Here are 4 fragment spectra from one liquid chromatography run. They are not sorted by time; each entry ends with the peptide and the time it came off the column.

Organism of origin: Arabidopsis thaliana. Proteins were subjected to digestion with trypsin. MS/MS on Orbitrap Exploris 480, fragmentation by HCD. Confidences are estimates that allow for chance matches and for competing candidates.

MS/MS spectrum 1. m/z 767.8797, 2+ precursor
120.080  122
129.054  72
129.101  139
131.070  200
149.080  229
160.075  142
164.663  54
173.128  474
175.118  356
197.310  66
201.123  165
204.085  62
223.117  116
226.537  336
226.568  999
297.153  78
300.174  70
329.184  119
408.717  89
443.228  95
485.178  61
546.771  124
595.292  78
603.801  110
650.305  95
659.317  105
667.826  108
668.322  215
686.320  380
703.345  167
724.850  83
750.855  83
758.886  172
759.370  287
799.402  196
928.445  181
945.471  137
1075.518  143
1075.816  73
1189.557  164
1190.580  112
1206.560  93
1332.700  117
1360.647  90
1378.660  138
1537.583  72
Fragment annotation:
175.12  y1
703.35  y6
408.72  y7++
945.47  y8
546.77  y9++
603.80  y10++
667.83  y11++
201.12  b2
329.18  b3
443.23  b4
1075.52  b10
1360.65  b12
686.32  y6-NH3
799.40  y7-NH3
1189.56  y10-NH3
595.29  y10-NH3++
659.32  y11-NH3++
928.45  b9-H2O
173.13  a2
758.89  prec-H2O++
759.37  prec-NH3++
120.08  immonium F
Best hit: SLQNFEIGGERER
Match probability: 99%
tR = 34.6 min

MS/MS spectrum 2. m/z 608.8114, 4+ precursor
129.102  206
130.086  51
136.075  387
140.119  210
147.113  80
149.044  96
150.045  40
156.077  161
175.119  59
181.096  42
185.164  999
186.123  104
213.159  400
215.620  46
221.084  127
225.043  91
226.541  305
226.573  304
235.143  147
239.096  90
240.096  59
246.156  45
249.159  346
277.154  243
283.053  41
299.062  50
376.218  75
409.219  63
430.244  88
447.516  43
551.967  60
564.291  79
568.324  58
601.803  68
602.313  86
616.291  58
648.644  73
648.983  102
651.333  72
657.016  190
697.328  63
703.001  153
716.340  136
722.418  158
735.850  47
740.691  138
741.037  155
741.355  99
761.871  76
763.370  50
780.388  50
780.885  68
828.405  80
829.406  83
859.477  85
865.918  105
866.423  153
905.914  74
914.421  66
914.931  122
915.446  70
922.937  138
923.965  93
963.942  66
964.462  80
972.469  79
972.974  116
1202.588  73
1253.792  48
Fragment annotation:
175.12  y1
246.16  y2
409.22  y3
722.42  y6
859.48  y7
430.24  y7++
1202.59  y11
601.80  y11++
716.34  y13++
780.39  y14++
865.92  y16++
922.94  y17++
972.47  y18++
648.64  y18+++
703.00  y19+++
740.69  y20+++
213.16  b2
828.41  y15-H2O++
914.42  y17-NH3++
185.16  a2
249.16  internal LY-CO
277.15  internal LY
136.08  immonium Y
648.98  y18+++ iso1
780.89  y14++ iso1
866.42  y16++ iso1
972.97  y18++ iso1
Best hit: LVLYVNGNKNDGGNDHISLYAR
Match probability: 99%
tR = 49.1 min

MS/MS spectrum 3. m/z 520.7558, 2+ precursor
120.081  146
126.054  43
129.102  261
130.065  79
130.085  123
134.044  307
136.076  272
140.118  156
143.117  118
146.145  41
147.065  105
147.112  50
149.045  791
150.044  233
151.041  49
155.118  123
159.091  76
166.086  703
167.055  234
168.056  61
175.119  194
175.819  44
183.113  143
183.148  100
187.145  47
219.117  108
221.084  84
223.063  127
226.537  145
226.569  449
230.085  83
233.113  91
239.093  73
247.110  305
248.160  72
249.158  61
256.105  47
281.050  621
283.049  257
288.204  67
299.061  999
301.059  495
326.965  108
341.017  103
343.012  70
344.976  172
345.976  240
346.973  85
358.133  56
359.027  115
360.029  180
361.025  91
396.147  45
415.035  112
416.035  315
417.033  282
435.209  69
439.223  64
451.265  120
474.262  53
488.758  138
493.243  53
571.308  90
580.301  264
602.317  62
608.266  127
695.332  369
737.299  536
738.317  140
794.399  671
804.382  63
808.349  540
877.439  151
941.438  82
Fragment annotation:
175.12  y1
288.20  y2
451.27  y3
580.30  y4
695.33  y5
794.40  y6
941.44  y7
247.11  b2
877.44  y7-CH4SO
183.11  b2-CH4SO
219.12  a2
488.76  prec-CH4SO++
136.08  immonium Y
Best hit: VM(ox)VDEYLR
Match probability: 99%
tR = 39.1 min

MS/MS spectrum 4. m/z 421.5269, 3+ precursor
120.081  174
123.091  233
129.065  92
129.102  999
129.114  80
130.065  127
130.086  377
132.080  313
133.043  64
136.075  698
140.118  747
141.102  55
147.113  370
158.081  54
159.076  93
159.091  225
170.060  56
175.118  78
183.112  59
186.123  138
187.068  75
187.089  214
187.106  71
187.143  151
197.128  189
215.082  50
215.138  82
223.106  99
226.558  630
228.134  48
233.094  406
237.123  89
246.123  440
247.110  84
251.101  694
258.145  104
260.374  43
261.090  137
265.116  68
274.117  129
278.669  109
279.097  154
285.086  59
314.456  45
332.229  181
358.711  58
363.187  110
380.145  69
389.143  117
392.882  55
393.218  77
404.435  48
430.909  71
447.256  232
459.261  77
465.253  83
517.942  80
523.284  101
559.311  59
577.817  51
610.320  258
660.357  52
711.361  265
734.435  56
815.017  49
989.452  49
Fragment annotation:
147.11  y1
332.23  y3
447.26  y4
610.32  y5
711.36  y6
989.45  y8
274.12  b2
389.14  b3
129.10  y1-H2O
130.09  y1-NH3
246.12  a2
380.15  internal DYT
136.08  immonium Y
159.09  immonium W
Best hit: SWDYTYDGKK
Match probability: 99%
tR = 26.1 min